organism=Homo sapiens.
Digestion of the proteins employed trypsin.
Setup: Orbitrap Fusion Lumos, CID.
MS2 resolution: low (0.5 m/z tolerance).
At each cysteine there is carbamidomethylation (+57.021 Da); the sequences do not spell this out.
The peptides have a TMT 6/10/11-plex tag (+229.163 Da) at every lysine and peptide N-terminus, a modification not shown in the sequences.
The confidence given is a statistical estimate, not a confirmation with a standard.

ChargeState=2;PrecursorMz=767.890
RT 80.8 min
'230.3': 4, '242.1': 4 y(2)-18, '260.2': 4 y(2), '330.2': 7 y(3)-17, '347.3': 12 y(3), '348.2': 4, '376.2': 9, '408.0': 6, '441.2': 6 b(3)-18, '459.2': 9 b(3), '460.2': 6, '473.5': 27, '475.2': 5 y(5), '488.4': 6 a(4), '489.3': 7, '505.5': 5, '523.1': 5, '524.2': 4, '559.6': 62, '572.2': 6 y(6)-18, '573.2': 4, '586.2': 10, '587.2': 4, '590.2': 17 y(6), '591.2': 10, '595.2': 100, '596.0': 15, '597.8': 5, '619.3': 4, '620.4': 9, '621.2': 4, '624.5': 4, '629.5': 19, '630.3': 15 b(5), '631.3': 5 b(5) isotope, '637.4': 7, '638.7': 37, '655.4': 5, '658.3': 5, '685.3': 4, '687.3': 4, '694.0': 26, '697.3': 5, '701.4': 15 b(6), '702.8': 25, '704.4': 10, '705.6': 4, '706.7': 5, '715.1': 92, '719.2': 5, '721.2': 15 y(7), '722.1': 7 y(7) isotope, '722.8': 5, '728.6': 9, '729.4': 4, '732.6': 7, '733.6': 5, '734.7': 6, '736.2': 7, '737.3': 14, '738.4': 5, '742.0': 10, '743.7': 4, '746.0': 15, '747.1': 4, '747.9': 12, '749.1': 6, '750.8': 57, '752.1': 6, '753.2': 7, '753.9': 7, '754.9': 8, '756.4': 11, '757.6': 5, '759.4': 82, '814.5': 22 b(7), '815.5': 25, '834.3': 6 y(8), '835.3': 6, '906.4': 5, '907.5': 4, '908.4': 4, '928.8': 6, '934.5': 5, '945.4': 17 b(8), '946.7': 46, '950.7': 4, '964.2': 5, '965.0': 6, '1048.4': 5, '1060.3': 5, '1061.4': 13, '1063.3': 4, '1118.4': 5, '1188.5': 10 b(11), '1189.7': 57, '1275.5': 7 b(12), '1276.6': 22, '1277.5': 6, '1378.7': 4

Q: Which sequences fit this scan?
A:
- GTAGNALMDGASQL | 0.99

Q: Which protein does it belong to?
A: Fibrinogen beta chain (FGB, P02675), residues 377 to 390.

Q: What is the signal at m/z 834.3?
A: m/z 834.3 is y(8): the last 8 residues (LMDGASQL), charge 1+.